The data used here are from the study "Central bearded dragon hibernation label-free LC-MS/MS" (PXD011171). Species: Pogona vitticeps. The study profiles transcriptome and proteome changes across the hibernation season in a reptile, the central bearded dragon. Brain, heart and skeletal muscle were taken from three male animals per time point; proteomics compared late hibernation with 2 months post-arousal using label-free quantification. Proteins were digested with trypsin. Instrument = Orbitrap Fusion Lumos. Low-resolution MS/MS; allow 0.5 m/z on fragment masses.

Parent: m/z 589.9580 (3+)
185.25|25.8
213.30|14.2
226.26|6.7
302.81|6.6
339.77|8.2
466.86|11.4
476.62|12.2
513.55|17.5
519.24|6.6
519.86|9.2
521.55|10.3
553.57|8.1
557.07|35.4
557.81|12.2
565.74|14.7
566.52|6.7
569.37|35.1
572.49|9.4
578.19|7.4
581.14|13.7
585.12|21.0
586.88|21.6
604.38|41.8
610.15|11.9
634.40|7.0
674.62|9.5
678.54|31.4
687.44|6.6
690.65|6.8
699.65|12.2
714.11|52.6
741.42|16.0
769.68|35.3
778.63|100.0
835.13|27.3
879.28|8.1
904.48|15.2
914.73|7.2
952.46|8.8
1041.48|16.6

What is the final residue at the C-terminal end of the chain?
Arginine (R)

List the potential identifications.
1) VLEAGEKHYHPTC[Carbamidomethyl]AR (firm)

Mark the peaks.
{"y(5)+": 604.38, "y(5)++": 302.81, "y(6)+": 741.42, "y(7)+": 904.48, "y(8)+": 1041.48, "y(8)++": 521.55, "y(11)++": 678.54, "y(12)++": 714.11, "y(12)+++": 476.62, "y(13)++": 778.63, "y(13)+++": 519.24, "y(14)++": 835.13, "y(14)+++": 557.07, "b(2)+": 213.30, "a(2)+": 185.25}